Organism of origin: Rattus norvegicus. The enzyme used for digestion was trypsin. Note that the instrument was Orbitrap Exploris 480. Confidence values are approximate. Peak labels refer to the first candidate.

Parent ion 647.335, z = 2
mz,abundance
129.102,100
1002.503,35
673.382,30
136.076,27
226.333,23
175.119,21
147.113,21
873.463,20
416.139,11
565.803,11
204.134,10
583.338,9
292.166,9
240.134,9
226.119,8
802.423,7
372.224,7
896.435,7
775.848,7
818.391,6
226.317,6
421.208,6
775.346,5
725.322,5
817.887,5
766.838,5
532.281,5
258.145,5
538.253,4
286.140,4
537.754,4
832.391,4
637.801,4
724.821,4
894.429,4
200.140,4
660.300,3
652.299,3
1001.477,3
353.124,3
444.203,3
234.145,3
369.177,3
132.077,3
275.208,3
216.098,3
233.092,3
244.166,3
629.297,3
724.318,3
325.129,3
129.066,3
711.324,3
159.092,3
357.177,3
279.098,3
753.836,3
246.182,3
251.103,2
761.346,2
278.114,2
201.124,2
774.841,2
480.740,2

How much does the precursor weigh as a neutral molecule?
Applying (m/z − 1.00728) × 2 yields 1292.655 Da.

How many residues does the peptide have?
The peptide has 10 residues.

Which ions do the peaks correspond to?
175.119 [y1 +R] | 673.382 [y5] | 802.423 [y6 +E] | 873.463 [y7 +A] | 1002.503 [y8 +E] | 565.803 [y9++ +K] | 292.166 [b2 +YK] | 421.208 [b3 +E] | 136.076 [Imm-Y]

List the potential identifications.
YKEAEPLC(cam)KR, probability 99%

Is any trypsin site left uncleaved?
Yes; the enzyme missed 2, after K2 and K9.

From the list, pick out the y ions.
y1, y5, y6, y7, y8 and y9.

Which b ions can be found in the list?
b2 and b3.